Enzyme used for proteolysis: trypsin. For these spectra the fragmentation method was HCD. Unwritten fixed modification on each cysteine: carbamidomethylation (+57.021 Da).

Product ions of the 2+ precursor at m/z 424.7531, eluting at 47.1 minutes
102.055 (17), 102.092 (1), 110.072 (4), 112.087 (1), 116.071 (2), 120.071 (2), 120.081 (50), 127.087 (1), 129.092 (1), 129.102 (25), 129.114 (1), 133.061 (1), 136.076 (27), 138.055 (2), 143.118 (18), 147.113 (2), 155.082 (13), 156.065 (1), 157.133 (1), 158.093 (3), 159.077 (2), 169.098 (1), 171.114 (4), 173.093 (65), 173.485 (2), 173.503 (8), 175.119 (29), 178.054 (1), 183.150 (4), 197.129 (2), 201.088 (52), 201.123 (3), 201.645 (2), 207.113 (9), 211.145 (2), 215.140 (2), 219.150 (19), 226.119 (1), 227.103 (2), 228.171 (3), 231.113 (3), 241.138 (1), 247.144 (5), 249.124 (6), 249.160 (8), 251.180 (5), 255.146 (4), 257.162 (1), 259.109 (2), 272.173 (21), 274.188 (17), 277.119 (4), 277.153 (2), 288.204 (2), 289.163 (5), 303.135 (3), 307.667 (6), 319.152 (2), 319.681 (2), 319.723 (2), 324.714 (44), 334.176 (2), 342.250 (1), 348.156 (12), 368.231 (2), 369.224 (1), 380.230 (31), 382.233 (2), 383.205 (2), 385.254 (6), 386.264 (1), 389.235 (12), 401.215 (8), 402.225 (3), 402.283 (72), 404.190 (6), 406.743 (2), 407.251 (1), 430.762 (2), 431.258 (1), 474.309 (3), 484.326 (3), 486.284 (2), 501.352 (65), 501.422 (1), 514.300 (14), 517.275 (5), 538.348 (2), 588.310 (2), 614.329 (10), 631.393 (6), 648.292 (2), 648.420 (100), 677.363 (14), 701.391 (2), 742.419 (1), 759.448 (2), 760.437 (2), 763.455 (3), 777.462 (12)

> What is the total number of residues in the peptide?
Peptide length = 7 residues.

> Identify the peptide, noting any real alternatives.
AEFVKVR 99%

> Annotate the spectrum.
175.119: y1, 274.188: y2, 402.283: y3, 501.352: y4, 251.180: y4 2+, 648.420: y5, 324.714: y5 2+, 777.462: y6, 389.235: y6 2+, 201.088: b2, 348.156: b3, 158.093: y1-NH3, 257.162: y2-NH3, 385.254: y3-NH3, 484.326: y4-NH3, 631.393: y5-NH3, 759.448: y6-H2O, 760.437: y6-NH3, 380.230: y6-H2O 2+, 173.093: a2, 219.150: int FV-CO, 228.171: int VK, 247.144: int FV, 249.124: int EF-CO, 259.109: int EF-H2O, 277.119: int EF, 474.309: int FVKV, 102.055: immonium E, 112.087: immonium R-NH3, 120.081: immonium F, 129.114: immonium R

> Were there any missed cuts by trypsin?
The enzyme failed to cut after K5, giving a count of 1.

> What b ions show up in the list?
b2 and b3.

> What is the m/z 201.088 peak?
The ion observed at m/z 201.088 is b2. It represents the first 2 residues (AE), charge 1+.